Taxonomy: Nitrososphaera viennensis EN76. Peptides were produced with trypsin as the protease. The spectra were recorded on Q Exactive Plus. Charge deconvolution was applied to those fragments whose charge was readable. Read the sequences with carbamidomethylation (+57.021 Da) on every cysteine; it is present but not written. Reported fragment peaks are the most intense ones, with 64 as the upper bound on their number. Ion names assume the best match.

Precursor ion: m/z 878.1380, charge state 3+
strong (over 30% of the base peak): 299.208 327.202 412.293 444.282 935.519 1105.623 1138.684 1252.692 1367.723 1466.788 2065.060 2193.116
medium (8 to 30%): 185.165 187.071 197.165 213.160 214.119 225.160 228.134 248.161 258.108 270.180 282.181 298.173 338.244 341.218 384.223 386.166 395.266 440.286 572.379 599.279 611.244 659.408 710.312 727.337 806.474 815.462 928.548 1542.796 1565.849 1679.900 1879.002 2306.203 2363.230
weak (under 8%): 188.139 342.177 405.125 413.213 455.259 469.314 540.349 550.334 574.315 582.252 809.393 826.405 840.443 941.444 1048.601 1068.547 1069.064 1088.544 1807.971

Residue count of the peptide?
Residues: 26.

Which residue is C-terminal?
That is lysine (K).

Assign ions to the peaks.
248.161 y2+
444.282 y4+
572.379 y5+
659.408 y6+
806.474 y7+
935.519 y8+
1048.601 y9+
1105.623 y10+
1252.692 y11+
1367.723 y12+
1466.788 y13+
1565.849 y14+
1679.900 y15+
1807.971 y16+
1879.002 y17+
2065.060 y19+
1068.547 y20++
2193.116 y21+
2306.203 y22+
2363.230 y23+
270.180 b3+
327.202 b4+
440.286 b5+
1088.544 y21-NH3++
550.334 b7-H2O+
299.208 a4+
412.293 a5+
185.165 internal VL-CO
187.071 internal GE
213.160 internal VL
214.119 internal NV
228.134 internal GIG
258.108 internal AGE
341.218 internal LGIG
342.177 internal QNV
386.166 internal GEAQ
413.213 internal AQNV

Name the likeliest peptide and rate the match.
GVLGIGAGEAQNVVDFGIEFSKPVTK
Confidence: 0.99
Lower-ranked matches: none

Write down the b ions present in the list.
b3, b4 and b5.

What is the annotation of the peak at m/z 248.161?
Ion: y2+. m/z: 248.161. Corresponds to the last 2 residues (TK), charge 1+.

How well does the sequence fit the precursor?
Compared with the calculated m/z (878.1375), the error amounts to +0.5 ppm.